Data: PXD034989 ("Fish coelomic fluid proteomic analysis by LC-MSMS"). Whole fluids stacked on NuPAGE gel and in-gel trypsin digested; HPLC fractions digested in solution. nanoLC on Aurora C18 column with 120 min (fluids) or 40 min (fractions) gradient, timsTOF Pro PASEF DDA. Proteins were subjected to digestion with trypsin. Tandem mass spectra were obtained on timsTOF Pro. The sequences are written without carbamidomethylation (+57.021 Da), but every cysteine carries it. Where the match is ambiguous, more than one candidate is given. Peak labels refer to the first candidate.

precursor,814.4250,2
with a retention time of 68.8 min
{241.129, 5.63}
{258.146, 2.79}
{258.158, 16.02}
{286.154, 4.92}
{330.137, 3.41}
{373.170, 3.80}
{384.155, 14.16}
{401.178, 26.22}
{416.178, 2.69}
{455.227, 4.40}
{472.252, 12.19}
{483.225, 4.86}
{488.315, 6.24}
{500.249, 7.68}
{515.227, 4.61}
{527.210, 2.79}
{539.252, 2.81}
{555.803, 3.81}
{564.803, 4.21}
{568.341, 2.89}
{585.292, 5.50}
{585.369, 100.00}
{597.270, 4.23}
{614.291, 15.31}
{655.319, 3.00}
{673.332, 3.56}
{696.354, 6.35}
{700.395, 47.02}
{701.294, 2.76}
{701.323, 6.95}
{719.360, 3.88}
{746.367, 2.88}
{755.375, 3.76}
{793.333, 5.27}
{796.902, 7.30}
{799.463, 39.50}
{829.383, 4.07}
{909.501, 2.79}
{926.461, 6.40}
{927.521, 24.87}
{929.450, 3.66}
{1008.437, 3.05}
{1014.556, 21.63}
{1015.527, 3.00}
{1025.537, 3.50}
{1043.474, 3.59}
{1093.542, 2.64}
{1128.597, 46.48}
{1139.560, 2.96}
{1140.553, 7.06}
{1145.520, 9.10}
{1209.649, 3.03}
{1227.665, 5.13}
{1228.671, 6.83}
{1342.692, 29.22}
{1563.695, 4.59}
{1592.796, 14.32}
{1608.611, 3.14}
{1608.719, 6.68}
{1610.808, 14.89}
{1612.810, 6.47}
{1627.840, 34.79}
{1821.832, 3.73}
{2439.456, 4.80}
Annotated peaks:
ion	m/z
y(4)	488.315
y(5)	585.369
y(6)	700.395
y(7)	799.463
y(8)	927.521
y(9)	1014.556
y(10)	1128.597
y(10)^2+	564.803
y(11)	1227.665
y(12)	1342.692
b(2)	286.154
b(3)	401.178
b(4)	500.249
b(5)	614.291
b(6)	701.323
b(7)	829.383
b(9)	1043.474
y(5)-NH3	568.341
y(11)-H2O	1209.649
b(5)-NH3	597.270
a(2)	258.158
a(4)	472.252
a(6)	673.332
prec	1627.840
NSQ internal	330.137
DVNS internal	416.178
y(11) 13C	1228.671
Call: WVDVNSQVDPSLLR
Estimated probability: 99%
Other candidates: none found
Modified residues: none | Formula: C72H114N20O23 | Calculated mass: 1626.8366 Da | Error: -0.7 ppm | Intensity explained: 71% | Bonds covered: 9 of 13 | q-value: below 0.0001
Another precursor seems to contribute: TGVDIDVGTALYASDK, charge 2, m/z 812.91; its peaks: b(3) 258.146, b(4) 373.170, y(6) 696.354, b(10) 929.450, y(11) 1139.560